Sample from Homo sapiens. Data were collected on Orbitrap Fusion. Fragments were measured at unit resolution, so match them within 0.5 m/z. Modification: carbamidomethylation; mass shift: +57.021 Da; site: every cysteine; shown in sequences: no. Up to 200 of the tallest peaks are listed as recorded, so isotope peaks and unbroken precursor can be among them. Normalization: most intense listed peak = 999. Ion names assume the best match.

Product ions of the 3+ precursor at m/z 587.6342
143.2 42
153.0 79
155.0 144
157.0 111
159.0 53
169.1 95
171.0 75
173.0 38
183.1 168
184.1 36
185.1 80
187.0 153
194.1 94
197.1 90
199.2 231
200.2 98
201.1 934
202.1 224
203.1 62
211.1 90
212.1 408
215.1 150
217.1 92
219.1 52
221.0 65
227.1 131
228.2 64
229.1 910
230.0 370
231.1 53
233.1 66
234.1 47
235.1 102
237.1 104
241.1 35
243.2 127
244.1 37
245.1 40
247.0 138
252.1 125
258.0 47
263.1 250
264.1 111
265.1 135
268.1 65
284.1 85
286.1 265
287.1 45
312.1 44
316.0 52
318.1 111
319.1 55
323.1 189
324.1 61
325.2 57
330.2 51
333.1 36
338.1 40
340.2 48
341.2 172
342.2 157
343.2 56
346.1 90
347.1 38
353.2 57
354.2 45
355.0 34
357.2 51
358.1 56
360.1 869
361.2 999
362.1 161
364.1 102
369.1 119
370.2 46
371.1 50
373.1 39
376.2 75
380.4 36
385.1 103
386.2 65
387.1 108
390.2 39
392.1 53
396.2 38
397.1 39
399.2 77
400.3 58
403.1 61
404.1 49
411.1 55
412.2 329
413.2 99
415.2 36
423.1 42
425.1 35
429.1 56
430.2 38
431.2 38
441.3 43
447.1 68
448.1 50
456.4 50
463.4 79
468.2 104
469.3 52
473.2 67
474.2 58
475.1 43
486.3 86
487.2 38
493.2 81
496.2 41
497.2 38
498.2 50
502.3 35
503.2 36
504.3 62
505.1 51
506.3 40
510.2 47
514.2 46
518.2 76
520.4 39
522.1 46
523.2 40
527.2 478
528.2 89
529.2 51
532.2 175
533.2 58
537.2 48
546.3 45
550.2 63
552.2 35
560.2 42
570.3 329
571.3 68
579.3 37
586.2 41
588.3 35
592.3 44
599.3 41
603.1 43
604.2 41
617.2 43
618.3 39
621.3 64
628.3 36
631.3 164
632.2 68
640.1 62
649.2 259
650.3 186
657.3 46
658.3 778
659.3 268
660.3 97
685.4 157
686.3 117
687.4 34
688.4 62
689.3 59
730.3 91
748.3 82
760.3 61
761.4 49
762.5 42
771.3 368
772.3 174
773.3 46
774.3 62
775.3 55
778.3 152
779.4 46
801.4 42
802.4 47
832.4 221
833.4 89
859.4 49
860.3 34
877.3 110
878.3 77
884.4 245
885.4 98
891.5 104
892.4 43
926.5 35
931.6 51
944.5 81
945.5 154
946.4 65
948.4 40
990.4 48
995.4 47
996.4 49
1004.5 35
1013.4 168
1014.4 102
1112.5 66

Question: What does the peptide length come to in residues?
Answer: Residue count: 16.

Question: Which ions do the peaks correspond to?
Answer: 155.0 = y1 +K[+8.0142], 212.1 = y2 +G, 341.2 = y3 +E, 412.2 = y4 +A, 527.2 = y5 +D, 658.3 = y6 +M, 771.3 = y7 +L, 884.4 = y8 +L, 1013.4 = y9 +E, 1112.5 = y10 +V, 157.0 = b2 +VG, 286.1 = b3 +E, 385.1 = b4 +V, 486.3 = b5 +T, 649.2 = b6 +Y, 748.3 = b7 +V, 877.3 = b8 +E, 990.4 = b9 +L, 194.1 = y2-H2O, 323.1 = y3-H2O, 468.2 = b5-H2O, 631.3 = b6-H2O, 730.3 = b7-H2O, 413.2 = y4 isotope, 487.2 = b5 isotope, 528.2 = y5 isotope, 632.2 = b6-H2O isotope, 659.3 = y6 isotope, 772.3 = y7 isotope, 878.3 = b8 isotope, 885.4 = y8 isotope, 1014.4 = y9 isotope

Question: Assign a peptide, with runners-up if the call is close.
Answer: {"VGEVTYVELLMDAEGK[+8.0142]": "99%"}

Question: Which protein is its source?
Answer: Heterogeneous nuclear ribonucleoprotein M (HNRNPM, P52272), residues 95 to 110.